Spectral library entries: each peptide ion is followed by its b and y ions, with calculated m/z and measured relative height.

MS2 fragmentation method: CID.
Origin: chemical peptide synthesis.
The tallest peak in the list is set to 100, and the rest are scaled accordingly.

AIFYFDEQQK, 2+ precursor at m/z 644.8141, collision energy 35
185.128:3.0% = b2
275.171:4.0% = y2
332.197:27.0% = b3
403.230:9.0% = y3
479.219:4.0% = y7^2
495.260:20.0% = b4
532.273:20.0% = y4
552.753:100.0% = y8^2
609.295:7.0% = y9^2
757.356:13.0% = b6
794.368:89.0% = y6
886.398:9.0% = b7
957.431:61.0% = y7
1014.457:6.0% = b8
1104.500:56.0% = y8
1142.515:12.0% = b9

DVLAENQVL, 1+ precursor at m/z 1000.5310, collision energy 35
399.224:2.0% = b4
473.272:5.0% = y4
528.266:5.0% = b5
602.314:3.0% = y5
642.309:6.0% = b6
673.352:9.0% = y6
770.368:44.0% = b7
786.436:12.0% = y7
869.436:100.0% = b8
885.504:5.0% = y8

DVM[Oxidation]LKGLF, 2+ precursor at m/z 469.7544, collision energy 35
166.086:44.0% = y1
215.103:25.0% = b2
279.170:3.0% = y2
330.673:2.0% = b6^2
336.192:7.0% = y3
362.138:36.0% = b3
362.707:47.0% = y6^2
387.215:10.0% = b7^2
412.241:14.0% = y7^2
464.287:14.0% = y4
475.222:6.0% = b4
577.371:43.0% = y5
603.317:6.0% = b5
660.339:4.0% = b6
724.406:98.0% = y6
773.423:100.0% = b7

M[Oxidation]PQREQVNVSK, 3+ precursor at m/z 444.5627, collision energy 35
234.145:8.6% = y2
245.095:5.7% = b2
329.652:2.9% = b5^2
333.213:8.6% = y3
373.154:5.7% = b3
393.682:28.6% = b6^2
447.256:11.4% = y4
480.267:25.7% = y8^2
500.237:8.6% = b8^2
544.296:28.6% = y9^2
546.325:20.0% = y5
549.772:8.6% = b9^2
592.823:100.0% = y10^2
674.383:2.9% = y6

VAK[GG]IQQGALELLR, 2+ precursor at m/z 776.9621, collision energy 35
288.203:9.0% = y2
386.240:1.0% = y7^2
401.287:23.0% = y3
413.251:42.0% = b3
455.759:11.0% = b8^2
512.301:2.0% = b9^2
514.298:1.0% = y9^2
526.335:43.0% = b4
530.330:33.0% = y4
576.822:3.0% = b10^2
633.364:2.0% = b11^2
643.414:25.0% = y5
654.393:23.0% = b5
689.906:3.0% = b12^2
691.909:92.0% = y11^2
714.451:14.0% = y6
727.428:24.0% = y12^2
771.472:27.0% = y7
782.452:3.0% = b6
839.473:7.0% = b7
899.531:47.0% = y8
910.510:19.0% = b8
1023.595:16.0% = b9
1027.589:100.0% = y9
1140.674:71.0% = y10
1152.637:16.0% = b10
1265.721:8.0% = b11
1378.805:14.0% = b12
1382.811:1.0% = y11

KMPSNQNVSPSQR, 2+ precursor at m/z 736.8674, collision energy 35
343.668:6.0% = b6^2
390.210:5.0% = y3
444.228:1.0% = b4
458.236:1.0% = y8^2
487.262:26.0% = y4
515.257:1.0% = y9^2
542.266:1.0% = b10^2
558.270:2.0% = b5
558.773:2.0% = y10^2
574.294:40.0% = y5
585.782:1.0% = b11^2
607.300:100.0% = y11^2
672.820:27.0% = y12^2
673.363:19.0% = y6
787.406:10.0% = y7
800.372:1.0% = b7
899.440:6.0% = b8
915.464:7.0% = y8
986.472:7.0% = b9
1029.507:5.0% = y9
1116.539:6.0% = y10
1213.592:43.0% = y11
1298.616:2.0% = b12
1344.632:5.0% = y12